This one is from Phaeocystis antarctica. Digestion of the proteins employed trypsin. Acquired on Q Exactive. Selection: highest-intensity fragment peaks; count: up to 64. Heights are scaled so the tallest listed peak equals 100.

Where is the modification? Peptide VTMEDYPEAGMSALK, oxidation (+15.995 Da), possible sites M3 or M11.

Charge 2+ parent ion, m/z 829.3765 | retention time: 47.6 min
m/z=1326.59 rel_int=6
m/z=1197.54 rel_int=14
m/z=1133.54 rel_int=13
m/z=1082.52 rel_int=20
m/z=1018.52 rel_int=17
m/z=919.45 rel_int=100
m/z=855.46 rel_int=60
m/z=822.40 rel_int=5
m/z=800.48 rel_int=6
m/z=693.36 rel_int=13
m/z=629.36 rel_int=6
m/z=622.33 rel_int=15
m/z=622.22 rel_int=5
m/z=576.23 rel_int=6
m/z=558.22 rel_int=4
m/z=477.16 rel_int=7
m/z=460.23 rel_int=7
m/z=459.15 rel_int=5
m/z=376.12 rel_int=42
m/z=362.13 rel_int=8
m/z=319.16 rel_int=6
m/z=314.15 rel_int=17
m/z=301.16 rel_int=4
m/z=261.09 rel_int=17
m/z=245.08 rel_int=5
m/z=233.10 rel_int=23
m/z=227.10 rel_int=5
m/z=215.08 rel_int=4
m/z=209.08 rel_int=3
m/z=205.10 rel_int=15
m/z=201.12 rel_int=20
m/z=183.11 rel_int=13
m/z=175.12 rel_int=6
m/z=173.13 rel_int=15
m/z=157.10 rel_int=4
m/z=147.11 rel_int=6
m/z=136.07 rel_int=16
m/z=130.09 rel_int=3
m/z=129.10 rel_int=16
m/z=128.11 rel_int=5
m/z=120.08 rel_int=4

The site that agrees with y6 at 622.33, y9 at 919.45 and y10 at 1082.52 is M11 and not M3. The modification lies on M11, hence VTMEDYPEAGM(ox)SALK.

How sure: confident, 99%
Explained peaks:
129.10 → y1-H2O
130.09 → y1-NH3
136.07 → imm(Y)
147.11 → y1
173.13 → a2
183.11 → b2-H2O
201.12 → b2
205.10 → int(TM-CO)
215.08 → int(TM-H2O)
227.10 → int(PE)
233.10 → int(TM)
245.08 → int(ED)
261.09 → int(ME)
314.15 → b3-H2O
362.13 → int(TME)
376.12 → int(MED)
460.23 → y9^2+
477.16 → int(TMED)
558.22 → b5-H2O
576.23 → b5
622.33 → y6
629.36 → y7-CH4SO
693.36 → y7
822.40 → y8
855.46 → y9-CH4SO
919.45 → y9
1018.52 → y10-CH4SO
1082.52 → y10
1133.54 → y11-CH4SO
1197.54 → y11
1326.59 → y12